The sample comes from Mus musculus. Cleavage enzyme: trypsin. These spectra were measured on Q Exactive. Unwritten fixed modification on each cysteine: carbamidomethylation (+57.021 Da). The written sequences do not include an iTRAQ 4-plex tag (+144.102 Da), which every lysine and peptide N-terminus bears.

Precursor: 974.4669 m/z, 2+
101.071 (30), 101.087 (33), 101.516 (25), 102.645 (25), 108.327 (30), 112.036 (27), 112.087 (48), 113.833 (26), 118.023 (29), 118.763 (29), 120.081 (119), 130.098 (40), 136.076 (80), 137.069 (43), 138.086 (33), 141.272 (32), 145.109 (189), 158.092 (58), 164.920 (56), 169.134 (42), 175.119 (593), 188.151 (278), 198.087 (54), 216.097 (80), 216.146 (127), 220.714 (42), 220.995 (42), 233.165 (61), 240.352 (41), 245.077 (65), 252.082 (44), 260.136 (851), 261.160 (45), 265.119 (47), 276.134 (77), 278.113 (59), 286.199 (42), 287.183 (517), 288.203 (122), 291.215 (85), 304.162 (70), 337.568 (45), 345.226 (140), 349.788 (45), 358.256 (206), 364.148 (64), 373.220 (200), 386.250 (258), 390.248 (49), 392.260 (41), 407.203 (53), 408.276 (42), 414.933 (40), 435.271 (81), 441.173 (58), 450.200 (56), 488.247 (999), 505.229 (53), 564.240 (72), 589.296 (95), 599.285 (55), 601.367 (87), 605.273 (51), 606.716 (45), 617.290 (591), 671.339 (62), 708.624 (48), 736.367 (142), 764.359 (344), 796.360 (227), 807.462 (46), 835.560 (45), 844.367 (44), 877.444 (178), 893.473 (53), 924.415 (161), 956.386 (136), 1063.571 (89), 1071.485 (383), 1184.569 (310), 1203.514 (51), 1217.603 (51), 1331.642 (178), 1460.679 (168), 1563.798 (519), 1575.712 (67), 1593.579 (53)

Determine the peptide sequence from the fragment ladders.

The precursor at m/z 974.4669, charge 2+, has a neutral mass of 1946.919 Da.

Take water plus a proton (19.018) as the start and read the y series from the C-terminus:
y1 175.119: +156.101 = R
y2 304.162: +129.043 = E
y? 796.360: +492.198 = an unread stretch
y? 924.415: +128.055 = Q
y? 1071.485: +147.070 = F
y? 1184.569: +113.084 = L/I
y? 1331.642: +147.073 = F
y? 1460.679: +129.037 = E
y? 1575.712: +115.033 = D
The gap from the last y ion to the whole peptide (MH+) is 372.21, which corresponds to perhaps D + L/I, or E + V, or M + P, after taking off the terminal +144.10 (order unknown)

b series | from N-terminus | start H+ (1.007):
b1 260.136: +259.129 = D with the terminal +144.10
b2 373.220: +113.084 = L/I
b3 488.247: +115.027 = D
b4 617.290: +129.043 = E
b5 764.359: +147.069 = F
b6 877.444: +113.085 = L/I

What the steps support is DLDEFLFQ<gap 492.198>ER; they leave the rest open. L is written for L/I.

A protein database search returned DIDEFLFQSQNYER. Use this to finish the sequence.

492.198: SQNY, 492.197 by calculation
Whole peptide: calculated 1946.913 Da, measured 1946.919.

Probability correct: 99%
Labelled peaks: {"b3": 488.247, "b1": 260.136, "y1": 175.119, "b4": 617.290, "y8": 1071.485, "b5": 764.359, "y9": 1184.569, "y6": 796.360, "b2": 373.220, "whole tag": 145.109, "y10": 1331.642, "b6": 877.444, "y11": 1460.679, "y7": 924.415, "a5": 736.367, "a2": 345.226, "immonium F": 120.081, "a4": 589.296, "immonium Y": 136.076, "int. QS": 216.097, "int. FQ": 276.134, "y4-NH3": 564.240, "y2": 304.162, "y12": 1575.712, "int. DE": 245.077, "int. FL-CO": 233.165, "int. NY": 278.113, "y1-NH3": 158.092, "y3-NH3": 450.200, "b4-H2O": 599.285, "int. QS-H2O": 198.087, "int. IDEF": 505.229, "immonium R-NH3": 112.087, "int. FL": 261.160, "immonium Q": 101.071}